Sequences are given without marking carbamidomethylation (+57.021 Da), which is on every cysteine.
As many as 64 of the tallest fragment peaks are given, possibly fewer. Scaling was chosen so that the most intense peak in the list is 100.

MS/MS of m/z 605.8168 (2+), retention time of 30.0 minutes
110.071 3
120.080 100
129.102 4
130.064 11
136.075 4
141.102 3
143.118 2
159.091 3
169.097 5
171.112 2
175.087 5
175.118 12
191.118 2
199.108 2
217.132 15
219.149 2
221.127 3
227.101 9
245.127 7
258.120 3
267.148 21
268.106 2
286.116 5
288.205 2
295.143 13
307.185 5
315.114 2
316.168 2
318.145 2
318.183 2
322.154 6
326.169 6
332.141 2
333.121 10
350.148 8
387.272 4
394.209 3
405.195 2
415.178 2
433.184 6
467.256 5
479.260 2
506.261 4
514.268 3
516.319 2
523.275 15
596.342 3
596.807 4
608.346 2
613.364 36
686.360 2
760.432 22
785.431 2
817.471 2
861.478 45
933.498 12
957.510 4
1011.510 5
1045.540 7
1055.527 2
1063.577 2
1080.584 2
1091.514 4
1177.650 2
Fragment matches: Imm-F (120.080), Imm-W (159.091), y1 (175.118), internal PE-28 (199.108), internal FP-28 (217.132), internal PE (227.101), internal FP (245.127), y2 (288.205), y5(2+) (307.185), a2 (322.154), internal PEV (326.169), b2-18 (332.141), b2 (350.148), y3 (387.272), b3-18 (433.184), y8-18(2+) (523.275), y5-17 (596.342), p-18(2+) (596.807), y5 (613.364), y6 (760.432), y7 (861.478), y8-18 (1045.540)
Hits: {"FW[Oxidation]TFPEVLR": "favoured, 75%"}

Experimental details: Proteins were proteolysed with trypsin. Note that the instrument was Orbitrap Exploris 480.